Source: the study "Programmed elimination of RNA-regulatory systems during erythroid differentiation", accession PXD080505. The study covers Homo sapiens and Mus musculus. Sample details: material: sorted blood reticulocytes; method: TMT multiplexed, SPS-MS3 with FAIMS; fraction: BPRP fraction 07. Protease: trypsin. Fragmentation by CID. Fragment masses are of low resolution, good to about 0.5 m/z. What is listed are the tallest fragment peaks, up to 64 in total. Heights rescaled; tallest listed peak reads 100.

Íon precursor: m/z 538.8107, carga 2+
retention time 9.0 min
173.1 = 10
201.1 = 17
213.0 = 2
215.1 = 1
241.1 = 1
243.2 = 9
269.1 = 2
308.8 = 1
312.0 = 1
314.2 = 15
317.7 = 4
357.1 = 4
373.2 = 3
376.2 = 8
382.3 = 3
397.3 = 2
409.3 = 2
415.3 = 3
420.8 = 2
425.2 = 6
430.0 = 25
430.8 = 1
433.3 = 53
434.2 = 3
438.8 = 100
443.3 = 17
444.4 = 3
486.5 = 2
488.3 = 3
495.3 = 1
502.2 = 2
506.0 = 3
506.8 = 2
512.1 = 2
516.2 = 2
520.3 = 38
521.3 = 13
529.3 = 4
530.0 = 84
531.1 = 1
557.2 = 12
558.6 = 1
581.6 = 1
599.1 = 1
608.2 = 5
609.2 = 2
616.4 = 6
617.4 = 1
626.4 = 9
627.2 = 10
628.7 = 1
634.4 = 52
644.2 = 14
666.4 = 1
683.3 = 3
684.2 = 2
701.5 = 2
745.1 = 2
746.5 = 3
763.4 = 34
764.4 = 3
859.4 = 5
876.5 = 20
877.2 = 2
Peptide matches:
1. TVLENSGK(+229.16) 0.99
Modified residues: a TMT 6/10/11-plex tag on K8
Theoretical neutral mass: 1075.6076 Da
Precursor error: -0.7 ppm
Share of listed intensity explained: 88%
Ion assignments: 173.1 is a2, 201.1 is b2, 314.2 is b3, 317.7 is y4 2+, 373.2 is y5-H2O 2+, 376.2 is y1, 382.3 is y5 2+, 425.2 is b4-H2O, 430.0 is y6-H2O 2+, 433.3 is y2, 434.2 is y2 13C, 438.8 is y6 2+, 443.3 is b4, 444.4 is b4 13C, 488.3 is y7 2+, 520.3 is y3, 521.3 is y3 13C, 529.3 is a5, 530.0 is parent-H2O 2+, 557.2 is b5, 626.4 is b6-H2O, 627.2 is b6-NH3, 634.4 is y4, 644.2 is b6, 683.3 is b7-H2O, 746.5 is y5-NH3, 763.4 is y5, 764.4 is y5 13C, 859.4 is y6-NH3, 876.5 is y6